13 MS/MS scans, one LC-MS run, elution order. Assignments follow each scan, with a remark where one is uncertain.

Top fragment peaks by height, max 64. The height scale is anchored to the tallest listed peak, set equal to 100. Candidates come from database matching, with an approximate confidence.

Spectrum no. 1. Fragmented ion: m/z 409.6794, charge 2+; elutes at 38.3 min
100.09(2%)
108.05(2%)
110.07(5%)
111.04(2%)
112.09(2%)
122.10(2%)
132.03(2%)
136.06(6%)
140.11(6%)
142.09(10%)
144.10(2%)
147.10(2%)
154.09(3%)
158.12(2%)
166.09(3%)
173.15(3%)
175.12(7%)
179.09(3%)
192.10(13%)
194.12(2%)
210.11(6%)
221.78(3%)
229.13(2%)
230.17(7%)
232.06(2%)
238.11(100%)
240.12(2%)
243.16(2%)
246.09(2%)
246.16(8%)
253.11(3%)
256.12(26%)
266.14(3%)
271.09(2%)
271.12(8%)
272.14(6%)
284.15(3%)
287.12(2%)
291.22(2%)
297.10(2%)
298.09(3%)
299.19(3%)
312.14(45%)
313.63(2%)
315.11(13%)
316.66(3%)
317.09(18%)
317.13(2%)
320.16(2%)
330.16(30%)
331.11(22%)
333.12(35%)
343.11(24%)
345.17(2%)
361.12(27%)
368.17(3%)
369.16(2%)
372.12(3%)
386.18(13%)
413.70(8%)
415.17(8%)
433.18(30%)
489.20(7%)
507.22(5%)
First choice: no peptide assigned

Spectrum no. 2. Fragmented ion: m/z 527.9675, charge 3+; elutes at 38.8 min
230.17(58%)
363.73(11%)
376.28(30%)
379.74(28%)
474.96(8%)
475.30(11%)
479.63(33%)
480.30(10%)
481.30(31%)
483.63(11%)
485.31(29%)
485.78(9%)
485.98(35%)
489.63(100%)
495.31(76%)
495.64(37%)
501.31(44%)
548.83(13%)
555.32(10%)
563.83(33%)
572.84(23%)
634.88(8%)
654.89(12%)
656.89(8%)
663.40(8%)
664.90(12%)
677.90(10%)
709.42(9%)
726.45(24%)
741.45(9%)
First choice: unknown

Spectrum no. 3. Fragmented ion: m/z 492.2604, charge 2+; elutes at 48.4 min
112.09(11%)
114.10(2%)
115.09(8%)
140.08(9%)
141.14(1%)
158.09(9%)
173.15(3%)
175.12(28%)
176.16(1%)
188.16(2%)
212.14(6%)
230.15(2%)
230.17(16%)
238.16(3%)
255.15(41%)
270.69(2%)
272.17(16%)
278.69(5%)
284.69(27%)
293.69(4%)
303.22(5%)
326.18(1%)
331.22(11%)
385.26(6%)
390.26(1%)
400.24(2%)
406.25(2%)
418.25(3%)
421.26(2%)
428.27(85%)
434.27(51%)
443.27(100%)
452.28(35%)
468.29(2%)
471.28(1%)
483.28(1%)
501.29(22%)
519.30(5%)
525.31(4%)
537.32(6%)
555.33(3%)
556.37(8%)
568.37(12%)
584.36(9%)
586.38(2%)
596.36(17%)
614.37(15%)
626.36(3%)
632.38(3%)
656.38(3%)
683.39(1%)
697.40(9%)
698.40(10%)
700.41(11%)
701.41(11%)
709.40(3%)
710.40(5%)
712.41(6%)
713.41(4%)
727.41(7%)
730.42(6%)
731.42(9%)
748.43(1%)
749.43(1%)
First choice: no reliable match

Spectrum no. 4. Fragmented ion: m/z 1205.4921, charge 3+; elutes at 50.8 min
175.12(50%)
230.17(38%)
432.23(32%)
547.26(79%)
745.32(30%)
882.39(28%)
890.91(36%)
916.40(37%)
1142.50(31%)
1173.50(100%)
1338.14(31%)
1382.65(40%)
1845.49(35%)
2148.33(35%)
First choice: [TMT6plex]-SDDES[Phospho]PSTSSGSSDADQRDPAAPEPEEQEER
How sure: low
Other possibilities: none in contention
Assignments: b3 at 547.26, y1 at 175.12, intact tag at 230.17, y7 at 916.40, y15^2 at 890.91, b2 at 432.23, y9 at 1142.50, b5-H3PO4 at 745.32, y15-NH3^2 at 882.39

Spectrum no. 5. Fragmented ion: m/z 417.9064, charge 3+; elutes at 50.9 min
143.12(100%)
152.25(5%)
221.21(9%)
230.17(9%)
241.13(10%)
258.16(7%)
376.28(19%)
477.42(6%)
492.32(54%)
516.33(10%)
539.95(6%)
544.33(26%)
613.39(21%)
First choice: [TMT6plex]-VGEMETK[TMT6plex]
How sure: low
Other possibilities: none in contention
Assignments: y1 at 376.28, intact tag at 230.17

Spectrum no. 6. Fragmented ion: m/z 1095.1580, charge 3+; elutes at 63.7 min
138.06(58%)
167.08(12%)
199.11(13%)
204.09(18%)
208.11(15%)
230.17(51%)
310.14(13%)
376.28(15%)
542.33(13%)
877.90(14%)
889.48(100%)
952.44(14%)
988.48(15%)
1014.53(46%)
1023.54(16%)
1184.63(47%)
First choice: [TMT6plex]-SRS[Phospho]PSQNSQQSFDSSS[Phospho]PPTPQC[Carbamidomethyl]QK[TMT6plex]
How sure: very low
Other possibilities: [TMT6plex]-SRS[Phospho]PSQNSQQSFDS[Phospho]SSPPTPQC[Carbamidomethyl]QK[TMT6plex] - very low
Assignments under the best match: y5 at 889.48, intact tag at 230.17, y8 at 1184.63, y1 at 376.28, b6 at 952.44, int(PT) at 199.11, b3-H3PO4 at 542.33

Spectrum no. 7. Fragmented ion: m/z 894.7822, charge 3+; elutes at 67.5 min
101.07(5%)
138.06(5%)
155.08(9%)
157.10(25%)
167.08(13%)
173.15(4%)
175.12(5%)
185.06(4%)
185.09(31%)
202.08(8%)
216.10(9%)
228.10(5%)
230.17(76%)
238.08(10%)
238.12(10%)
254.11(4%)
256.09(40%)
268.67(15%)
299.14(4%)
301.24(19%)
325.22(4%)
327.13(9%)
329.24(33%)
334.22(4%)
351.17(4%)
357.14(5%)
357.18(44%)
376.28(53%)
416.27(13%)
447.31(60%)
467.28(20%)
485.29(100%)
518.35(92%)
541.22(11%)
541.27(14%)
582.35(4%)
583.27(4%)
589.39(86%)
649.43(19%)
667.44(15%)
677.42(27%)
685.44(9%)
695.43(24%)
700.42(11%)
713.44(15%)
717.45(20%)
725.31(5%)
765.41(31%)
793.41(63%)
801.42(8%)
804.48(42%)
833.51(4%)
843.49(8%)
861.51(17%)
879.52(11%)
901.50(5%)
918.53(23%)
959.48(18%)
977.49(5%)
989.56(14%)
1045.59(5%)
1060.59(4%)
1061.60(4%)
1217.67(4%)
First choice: unknown

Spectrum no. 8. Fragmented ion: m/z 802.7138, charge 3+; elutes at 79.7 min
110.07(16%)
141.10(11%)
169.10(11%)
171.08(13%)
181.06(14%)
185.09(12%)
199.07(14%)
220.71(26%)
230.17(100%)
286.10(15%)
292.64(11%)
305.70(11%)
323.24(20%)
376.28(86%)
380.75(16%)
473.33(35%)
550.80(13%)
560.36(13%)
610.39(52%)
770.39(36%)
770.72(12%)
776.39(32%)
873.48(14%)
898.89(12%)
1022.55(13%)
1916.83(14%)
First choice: [TMT6plex]-FAAPY[Phospho]EGFIC[Carbamidomethyl]ESDHPK[TMT6plex]
How sure: very low
Other possibilities: [TMT6plex]-FAAPYEGFIC[Carbamidomethyl]ES[Phospho]DHPK[TMT6plex] - very low
Assignments under the best match: intact tag at 230.17, y1 at 376.28, y3 at 610.39, y2 at 473.33, H immonium at 110.07, y3^2 at 305.70

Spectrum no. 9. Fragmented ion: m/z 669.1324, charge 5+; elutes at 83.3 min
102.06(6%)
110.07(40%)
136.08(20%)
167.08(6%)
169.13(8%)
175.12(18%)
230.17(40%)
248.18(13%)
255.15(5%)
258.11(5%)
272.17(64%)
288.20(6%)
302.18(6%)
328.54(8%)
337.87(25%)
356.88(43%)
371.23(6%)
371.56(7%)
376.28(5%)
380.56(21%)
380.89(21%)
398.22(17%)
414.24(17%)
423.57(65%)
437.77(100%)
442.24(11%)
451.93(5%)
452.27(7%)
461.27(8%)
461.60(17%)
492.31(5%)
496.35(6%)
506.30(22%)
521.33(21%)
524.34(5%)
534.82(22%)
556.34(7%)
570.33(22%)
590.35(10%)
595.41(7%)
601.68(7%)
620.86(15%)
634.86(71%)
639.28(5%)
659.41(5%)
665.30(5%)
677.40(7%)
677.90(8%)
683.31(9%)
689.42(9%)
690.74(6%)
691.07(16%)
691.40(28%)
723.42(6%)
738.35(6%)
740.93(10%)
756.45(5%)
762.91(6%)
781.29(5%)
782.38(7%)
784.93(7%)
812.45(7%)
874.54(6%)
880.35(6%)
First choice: not identified

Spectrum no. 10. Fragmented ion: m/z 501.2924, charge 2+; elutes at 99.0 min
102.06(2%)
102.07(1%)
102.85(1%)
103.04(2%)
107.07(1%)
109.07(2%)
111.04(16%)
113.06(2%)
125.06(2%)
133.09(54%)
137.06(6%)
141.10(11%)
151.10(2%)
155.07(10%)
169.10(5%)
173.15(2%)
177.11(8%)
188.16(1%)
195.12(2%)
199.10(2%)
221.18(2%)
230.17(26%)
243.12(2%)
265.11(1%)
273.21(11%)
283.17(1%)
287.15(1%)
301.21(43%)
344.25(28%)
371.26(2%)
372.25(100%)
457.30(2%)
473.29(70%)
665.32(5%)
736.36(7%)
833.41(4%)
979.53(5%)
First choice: none found

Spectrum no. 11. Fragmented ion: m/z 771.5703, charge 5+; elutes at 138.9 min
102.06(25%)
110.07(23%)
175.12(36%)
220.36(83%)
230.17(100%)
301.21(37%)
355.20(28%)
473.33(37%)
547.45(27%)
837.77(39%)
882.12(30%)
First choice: no peptide assigned

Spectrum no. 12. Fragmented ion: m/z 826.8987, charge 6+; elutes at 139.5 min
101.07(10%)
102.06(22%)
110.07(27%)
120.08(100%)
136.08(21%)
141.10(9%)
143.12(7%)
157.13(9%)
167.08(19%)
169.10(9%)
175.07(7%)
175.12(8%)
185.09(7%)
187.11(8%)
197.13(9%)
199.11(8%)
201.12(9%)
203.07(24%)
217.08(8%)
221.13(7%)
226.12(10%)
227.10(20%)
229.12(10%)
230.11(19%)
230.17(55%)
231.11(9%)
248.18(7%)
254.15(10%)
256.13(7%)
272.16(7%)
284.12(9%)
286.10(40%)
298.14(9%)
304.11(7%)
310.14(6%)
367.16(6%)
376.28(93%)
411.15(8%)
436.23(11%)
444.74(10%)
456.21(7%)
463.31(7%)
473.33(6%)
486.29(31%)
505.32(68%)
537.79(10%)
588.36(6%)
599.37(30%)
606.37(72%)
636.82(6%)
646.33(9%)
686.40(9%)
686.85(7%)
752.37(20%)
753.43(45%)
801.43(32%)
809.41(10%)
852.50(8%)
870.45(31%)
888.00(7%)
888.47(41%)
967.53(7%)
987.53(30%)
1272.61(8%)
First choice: no reliable match

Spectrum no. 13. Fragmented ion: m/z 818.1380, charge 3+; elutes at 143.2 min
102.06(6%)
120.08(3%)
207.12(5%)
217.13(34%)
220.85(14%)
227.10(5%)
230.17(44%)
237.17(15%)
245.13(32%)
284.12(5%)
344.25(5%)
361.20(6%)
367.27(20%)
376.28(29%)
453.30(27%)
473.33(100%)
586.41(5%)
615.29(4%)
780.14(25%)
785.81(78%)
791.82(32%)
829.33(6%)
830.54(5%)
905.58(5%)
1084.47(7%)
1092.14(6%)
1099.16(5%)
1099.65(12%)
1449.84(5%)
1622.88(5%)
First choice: [TMT6plex]-AS[Phospho]K[TMT6plex]GIVILEEC[Carbamidomethyl]QLPK[TMT6plex]
How sure: medium
Other possibilities: none in contention
Assignments: y2 at 473.33, intact tag at 230.17, y1 at 376.28, y2^2 at 237.17, E immonium at 102.06, b9 at 1449.84, y3 at 586.41

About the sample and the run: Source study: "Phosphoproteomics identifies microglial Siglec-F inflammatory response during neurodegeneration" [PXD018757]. Material from Mus musculus was analysed. The sample: method: TMT labelled, phosphopeptide enrichment, LC-MS/MS. Protein cleavage by trypsin. Fragmentation mode: HCD.